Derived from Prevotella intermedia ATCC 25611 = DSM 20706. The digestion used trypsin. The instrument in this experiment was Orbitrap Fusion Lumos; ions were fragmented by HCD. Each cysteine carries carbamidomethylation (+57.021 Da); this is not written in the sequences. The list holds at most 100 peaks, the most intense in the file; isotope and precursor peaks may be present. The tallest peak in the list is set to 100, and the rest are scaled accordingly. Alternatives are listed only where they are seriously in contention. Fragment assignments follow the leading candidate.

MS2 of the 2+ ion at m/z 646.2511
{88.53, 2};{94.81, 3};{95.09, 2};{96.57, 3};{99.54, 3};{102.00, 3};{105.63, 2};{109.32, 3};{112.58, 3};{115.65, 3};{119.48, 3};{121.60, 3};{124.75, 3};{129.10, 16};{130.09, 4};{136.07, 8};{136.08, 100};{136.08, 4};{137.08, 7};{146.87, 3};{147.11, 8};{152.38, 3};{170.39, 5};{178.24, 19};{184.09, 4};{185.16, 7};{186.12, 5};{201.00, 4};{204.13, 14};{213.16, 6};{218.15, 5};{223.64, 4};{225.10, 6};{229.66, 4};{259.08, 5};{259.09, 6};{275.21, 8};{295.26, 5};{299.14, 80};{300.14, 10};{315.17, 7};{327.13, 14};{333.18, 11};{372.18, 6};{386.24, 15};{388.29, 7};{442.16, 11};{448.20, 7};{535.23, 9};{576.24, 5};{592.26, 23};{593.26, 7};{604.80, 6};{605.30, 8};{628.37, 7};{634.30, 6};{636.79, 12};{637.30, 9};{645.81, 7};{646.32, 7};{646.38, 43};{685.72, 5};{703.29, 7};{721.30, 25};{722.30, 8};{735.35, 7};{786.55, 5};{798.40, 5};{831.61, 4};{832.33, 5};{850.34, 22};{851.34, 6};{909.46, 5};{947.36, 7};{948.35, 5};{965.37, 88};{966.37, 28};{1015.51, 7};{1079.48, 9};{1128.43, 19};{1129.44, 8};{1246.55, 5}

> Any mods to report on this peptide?
None.

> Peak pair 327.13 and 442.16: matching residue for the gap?
Delta = 115.03; match: aspartate (D) (residue mass 115.03).

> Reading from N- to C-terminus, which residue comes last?
Lysine, symbol K.

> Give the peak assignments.
129.10 [y1-H2O+] | 130.09 [y1-NH3+] | 136.08 [Imm-Y] | 137.08 [Imm-Y iso1] | 147.11 [y1+] | 186.12 [y2-H2O+] | 204.13 [y2+] | 259.09 [internal EE] | 299.14 [a2+] | 300.14 [a2+ iso1] | 315.17 [y3-H2O+] | 327.13 [b2+] | 333.18 [y3+] | 442.16 [b3+] | 448.20 [y4+] | 535.23 [y5+] | 592.26 [y6+] | 593.26 [y6+ iso1] | 703.29 [y7-H2O+] | 721.30 [y7+] | 722.30 [y7+ iso1] | 832.33 [y8-H2O+] | 850.34 [y8+] | 851.34 [y8+ iso1] | 947.36 [y9-H2O+] | 948.35 [y9-NH3+] | 965.37 [y9+] | 966.37 [y9+ iso1] | 1128.43 [y10+] | 1129.44 [y10+ iso1]

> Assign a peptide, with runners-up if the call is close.
1. YYDEEGSDEGK, probability 99%

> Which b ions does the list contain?
b2 and b3.